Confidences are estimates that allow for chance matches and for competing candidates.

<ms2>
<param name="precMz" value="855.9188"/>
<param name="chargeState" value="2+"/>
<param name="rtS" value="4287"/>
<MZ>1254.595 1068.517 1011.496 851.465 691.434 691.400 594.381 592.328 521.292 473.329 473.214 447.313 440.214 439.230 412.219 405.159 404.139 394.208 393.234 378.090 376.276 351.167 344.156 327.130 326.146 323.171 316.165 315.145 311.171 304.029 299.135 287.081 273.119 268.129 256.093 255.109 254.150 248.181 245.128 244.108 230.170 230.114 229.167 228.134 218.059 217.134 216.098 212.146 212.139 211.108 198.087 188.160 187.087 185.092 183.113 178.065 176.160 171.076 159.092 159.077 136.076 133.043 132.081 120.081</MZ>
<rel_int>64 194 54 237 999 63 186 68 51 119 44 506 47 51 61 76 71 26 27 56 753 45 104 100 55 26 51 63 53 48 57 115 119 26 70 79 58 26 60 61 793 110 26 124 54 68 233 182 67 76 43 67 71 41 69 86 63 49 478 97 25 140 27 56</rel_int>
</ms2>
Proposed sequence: LNTGAWGC[+57.0215]C[+57.0215]PFAK[+229.1629]
Confidence: 0.99
PTMs: carbamidomethylation on C8, carbamidomethylation on C9 and a TMT 6/10/11-plex tag on K13
Monoisotopic mass: 1709.8221 Da
Precursor error: +0.6 ppm
Share of listed intensity explained: 77%
Bonds covered: 9 of 12
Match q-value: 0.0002
Protein: Progranulin (Grn, P28798)
Neutral mass: 1709.823 Da
Order not fixed by the main ion series: L1-N2, T3-A5
Assigned peaks:
m/z 376.276: y1
m/z 447.313: y2
m/z 594.381: y3
m/z 691.434: y4
m/z 851.465: y5
m/z 1011.496: y6
m/z 1068.517: y7
m/z 1254.595: y8
m/z 228.134: b2
m/z 211.108: b2-NH3
m/z 311.171: b3-H2O
m/z 439.230: b5-H2O
m/z 440.214: b5-NH3
m/z 159.077: int(TG)
m/z 198.087: int(NT-H2O)
m/z 216.098: int(NT)
m/z 217.134: int(PF-CO)
m/z 218.059: int(GC[+57.0215])
m/z 230.114: int(TGA)
m/z 244.108: int(WG)
m/z 245.128: int(PF)
m/z 255.109: int(NTG-H2O)
m/z 273.119: int(NTG)
m/z 315.145: int(GAW)
m/z 316.165: int(PFA)
m/z 344.156: int(NTGA)
m/z 378.090: int(GC[+57.0215]C[+57.0215])
m/z 404.139: int(WGC[+57.0215])
m/z 405.159: int(C[+57.0215]PF)
m/z 120.081: immonium F
m/z 133.043: immonium C(cam)
m/z 159.092: immonium W
m/z 230.170: whole tag

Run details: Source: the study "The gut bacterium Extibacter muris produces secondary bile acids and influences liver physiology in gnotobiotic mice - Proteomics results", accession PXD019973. Sample source (organism): Mus musculus. Liver lysed in urea/CHAPS buffer, desalted, TMT-10-plex labelled; nano-UPLC (C18, 150 min gradient) on Q Exactive HF; search against mouse UniProt in ProteomeDiscoverer 2.2. Conditions of this sample: material: liver. Enzyme used for proteolysis: trypsin. The mass spectrometer used for acquisition was Q Exactive HF.